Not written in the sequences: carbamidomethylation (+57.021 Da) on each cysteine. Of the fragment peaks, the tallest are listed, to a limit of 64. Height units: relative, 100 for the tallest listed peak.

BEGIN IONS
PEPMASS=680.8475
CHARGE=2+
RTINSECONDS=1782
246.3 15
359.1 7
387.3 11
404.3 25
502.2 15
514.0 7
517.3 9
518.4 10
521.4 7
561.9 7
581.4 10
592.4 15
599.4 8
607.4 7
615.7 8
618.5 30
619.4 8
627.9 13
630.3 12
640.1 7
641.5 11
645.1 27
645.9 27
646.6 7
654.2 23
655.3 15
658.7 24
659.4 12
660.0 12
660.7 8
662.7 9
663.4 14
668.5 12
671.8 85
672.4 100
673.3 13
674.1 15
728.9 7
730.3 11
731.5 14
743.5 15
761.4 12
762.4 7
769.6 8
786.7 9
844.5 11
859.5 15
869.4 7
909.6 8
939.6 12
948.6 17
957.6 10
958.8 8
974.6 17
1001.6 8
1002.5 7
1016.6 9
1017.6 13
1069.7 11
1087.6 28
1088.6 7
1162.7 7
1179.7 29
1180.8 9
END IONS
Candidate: CIIDQLTINDR
Assignment confidence: 0.99
Formula: C56H97N17O20S; Theoretical neutral mass: 1359.6816 Da; Observed mass: 1359.680 Da; Order taken from the database: C1-I2, N9-R11
What each peak is: 246.3: a2; 387.3: b3; 404.3: y3; 502.2: b4; 517.3: y4; 618.5: y5; 619.4: y5 isotope; 630.3: b5; 671.8: p-18(2+); 731.5: y6; 743.5: b6; 844.5: b7; 859.5: y7; 939.6: b8-18; 957.6: b8; 958.8: b8 isotope; 974.6: y8; 1069.7: y9-18; 1087.6: y9; 1088.6: y9 isotope

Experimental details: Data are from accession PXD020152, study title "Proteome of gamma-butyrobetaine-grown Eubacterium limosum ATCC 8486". Sample: Eubacterium limosum. The sample: strain: ATCC 8486; genome: CP019962.1; material: cells; treatment: gamma-butyrobetaine as growth substrate; dose: 50 mM; medium: defined anaerobic low salt medium. Cleavage enzyme: trypsin. Acquisition was done on Orbitrap Fusion. Fragment m/z values are accurate only to about 0.5.